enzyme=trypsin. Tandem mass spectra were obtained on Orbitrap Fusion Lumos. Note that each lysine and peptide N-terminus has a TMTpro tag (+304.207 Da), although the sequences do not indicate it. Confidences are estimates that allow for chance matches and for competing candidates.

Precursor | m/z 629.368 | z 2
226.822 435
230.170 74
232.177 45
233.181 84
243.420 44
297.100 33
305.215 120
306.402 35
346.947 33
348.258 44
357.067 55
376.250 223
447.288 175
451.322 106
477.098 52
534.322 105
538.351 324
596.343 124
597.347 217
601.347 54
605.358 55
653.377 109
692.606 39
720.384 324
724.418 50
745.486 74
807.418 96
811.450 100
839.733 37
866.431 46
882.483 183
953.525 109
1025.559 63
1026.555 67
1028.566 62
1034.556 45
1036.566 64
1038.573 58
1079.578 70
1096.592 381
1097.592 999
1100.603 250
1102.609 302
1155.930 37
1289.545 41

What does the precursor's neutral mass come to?
1256.721 Da, found by subtracting 1.00728 from the m/z and multiplying the difference by 2.

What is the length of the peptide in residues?
It has 7 residues.

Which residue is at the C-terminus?
That is lysine (K).

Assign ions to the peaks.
{"y(1) +K": 451.322, "y(2) +S": 538.351, "y(3) +D": 653.377, "y(4) +A": 724.418, "y(5) +S": 811.450, "y(6) +A": 882.483, "b(1) +A": 376.250, "b(2) +A": 447.288, "b(3) +S": 534.322, "b(4) +A": 605.358, "b(5) +D": 720.384, "b(6) +S": 807.418, "a(1)": 348.258, "tag ion": 305.215}

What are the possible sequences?
1) AASADSK	confident

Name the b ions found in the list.
b1, b2, b3, b4, b5 and b6.